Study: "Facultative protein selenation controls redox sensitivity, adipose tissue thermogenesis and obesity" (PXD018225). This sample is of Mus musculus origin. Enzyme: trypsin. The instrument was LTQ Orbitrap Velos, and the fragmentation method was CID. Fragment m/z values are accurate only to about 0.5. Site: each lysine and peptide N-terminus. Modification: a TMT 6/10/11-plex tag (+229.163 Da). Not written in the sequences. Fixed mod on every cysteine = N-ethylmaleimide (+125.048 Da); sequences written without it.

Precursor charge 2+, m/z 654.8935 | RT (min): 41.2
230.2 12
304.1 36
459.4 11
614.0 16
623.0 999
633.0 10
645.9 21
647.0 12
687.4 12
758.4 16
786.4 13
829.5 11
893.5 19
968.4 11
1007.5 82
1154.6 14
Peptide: WGTLVM(ox)K
Match confidence: highly likely
Calculated monoisotopic mass: 1307.7677 Da
Mass error: +3.6 ppm
Matched intensity: 4%
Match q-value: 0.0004
Explained peaks:
- 687.4: b4
- 786.4: b5
- 645.9: prec-H2O++